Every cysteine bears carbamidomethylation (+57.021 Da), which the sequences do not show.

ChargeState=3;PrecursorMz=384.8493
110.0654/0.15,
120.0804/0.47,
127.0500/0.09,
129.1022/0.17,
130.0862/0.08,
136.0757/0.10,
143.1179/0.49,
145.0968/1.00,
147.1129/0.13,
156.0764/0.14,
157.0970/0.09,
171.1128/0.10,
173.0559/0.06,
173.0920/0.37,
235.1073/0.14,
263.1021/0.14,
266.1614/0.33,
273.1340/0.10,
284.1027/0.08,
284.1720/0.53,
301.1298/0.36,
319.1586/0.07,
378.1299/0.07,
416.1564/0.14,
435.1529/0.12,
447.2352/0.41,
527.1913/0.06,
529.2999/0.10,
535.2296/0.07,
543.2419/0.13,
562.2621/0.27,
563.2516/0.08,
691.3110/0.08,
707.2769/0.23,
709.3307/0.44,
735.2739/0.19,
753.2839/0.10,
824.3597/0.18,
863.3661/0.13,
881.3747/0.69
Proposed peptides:
- TAVGDFDYHK, 99%
Molecular formula: C52H73N13O17; Calculated mass: 1151.5247 Da; Mass error: +1.2 ppm; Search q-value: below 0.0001; Stretches of unproven order: T1-A2
Ions assigned: 147.11 y1 | 284.17 y2 | 447.24 y3 | 562.26 y4 | 709.33 y5 | 824.36 y6 | 881.37 y7 | 173.09 b2 | 129.10 y1-18 | 130.09 y1-17 | 266.16 y2-18 | 863.37 y7-18 | 145.10 a2 | 143.12 internal AV-28 | 157.10 internal VG | 171.11 internal AV | 173.06 internal GD | 235.11 internal DF-28 | 263.10 internal DF | 273.13 internal YH-28 | 301.13 internal YH | 378.13 internal DFD | 416.16 internal DYH | 435.15 internal GDFD | 120.08 imm. F | 136.08 imm. Y

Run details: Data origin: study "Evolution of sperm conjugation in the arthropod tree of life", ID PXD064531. The sample: organism: Cuerna striata; material: spermatostyles (pooled from several males); extract: SDS-PAGE gel slice, in-gel tryptic digest; fraction: gel slice 2. Protein cleavage by trypsin. The measurements were made on Orbitrap Fusion Lumos.